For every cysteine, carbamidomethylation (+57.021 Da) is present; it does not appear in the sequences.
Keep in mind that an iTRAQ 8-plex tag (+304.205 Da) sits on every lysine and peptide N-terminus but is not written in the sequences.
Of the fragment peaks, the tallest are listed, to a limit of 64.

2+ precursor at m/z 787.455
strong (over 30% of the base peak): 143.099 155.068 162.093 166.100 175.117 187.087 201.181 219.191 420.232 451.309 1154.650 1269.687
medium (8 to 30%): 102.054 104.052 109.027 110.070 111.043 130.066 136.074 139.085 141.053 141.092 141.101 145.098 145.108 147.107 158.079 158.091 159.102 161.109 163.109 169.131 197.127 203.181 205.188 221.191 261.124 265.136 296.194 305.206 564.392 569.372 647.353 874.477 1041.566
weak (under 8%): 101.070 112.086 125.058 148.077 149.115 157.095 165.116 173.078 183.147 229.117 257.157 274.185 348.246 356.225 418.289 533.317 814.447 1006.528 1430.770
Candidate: DLNLNMPVVVR 0.99
Modified residues: only the fixed ones
Theoretical neutral mass: 1572.8965 Da
Bond coverage: 8 of 10
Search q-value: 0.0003
From protein: Succinate--CoA ligase [ADP-forming] subunit beta, mitochondrial (ScsbetaA, Q95U38)
Position in protein: 383-393
Peak assignments: immonium M (104.052), immonium R-NH3 (112.086), y1-NH3 (158.091), y1 (175.117), y2-NH3 (257.157), y2 (274.185), int. PVV (296.194), intact tag (305.206), y3-NH3 (356.225), b1 (420.232), b2 (533.317), y5 (569.372), b3 (647.353), y7 (814.447), b5 (874.477), y9 (1041.566), y10 (1154.650)

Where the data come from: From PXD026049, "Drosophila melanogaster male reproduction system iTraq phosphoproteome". Sample origin: Drosophila melanogaster. Sample details: material: male reproductive system (testis, accessory gland, ejaculatory duct, ejaculatory bulb); extract: TiO2 phosphopeptide enrichment; mixed conditions: Wolbachia wMel-infected and uninfected males, 3 replicates each. Digested with trypsin. Fragment spectra were generated by HCD and measured on Q Exactive HF.